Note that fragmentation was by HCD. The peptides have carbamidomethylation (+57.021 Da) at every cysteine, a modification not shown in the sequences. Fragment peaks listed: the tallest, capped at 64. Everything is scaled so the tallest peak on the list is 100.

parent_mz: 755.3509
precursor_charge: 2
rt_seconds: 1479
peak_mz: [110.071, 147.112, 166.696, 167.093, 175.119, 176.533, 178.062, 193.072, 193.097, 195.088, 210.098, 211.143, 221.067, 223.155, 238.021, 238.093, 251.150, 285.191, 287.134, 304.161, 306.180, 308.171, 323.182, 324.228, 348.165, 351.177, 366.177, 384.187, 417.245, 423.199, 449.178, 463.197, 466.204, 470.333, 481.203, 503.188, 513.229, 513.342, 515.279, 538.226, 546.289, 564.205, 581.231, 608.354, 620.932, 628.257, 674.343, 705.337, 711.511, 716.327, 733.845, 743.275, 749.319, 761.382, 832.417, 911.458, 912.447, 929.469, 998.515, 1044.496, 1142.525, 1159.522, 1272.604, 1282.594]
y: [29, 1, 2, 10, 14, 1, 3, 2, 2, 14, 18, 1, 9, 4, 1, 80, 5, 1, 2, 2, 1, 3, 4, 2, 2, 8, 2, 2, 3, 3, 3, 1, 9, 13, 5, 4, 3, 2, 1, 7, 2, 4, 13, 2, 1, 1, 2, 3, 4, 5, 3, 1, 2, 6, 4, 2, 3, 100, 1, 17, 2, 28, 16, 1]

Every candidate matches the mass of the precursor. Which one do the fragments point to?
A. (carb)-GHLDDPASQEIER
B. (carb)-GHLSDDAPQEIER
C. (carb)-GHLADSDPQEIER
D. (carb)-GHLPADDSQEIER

(carb)-GHLDDPASQEIER, choice A. Matched fragment ions of the b and y series: 17 for A, 10 for B, 10 for C and 12 for D.

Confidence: 99%
What each peak is:
175.119	y1
304.161	y2
417.245	y3
546.289	y4
674.343	y5
761.382	y6
832.417	y7
929.469	y8
1044.496	y9
1159.522	y10
1272.604	y11
705.337	y12++
238.093	b2
351.177	b3
466.204	b4
581.231	b5
749.319	b7
287.134	y2-NH3
911.458	y8-H2O
912.447	y8-NH3
538.226	b10-H2O++
210.098	a2
323.182	a3
223.155	internal HL-CO
251.150	internal HL
366.177	internal HLD
384.187	internal PASQ
481.203	internal HLDD
513.229	internal PASQE
110.071	H immonium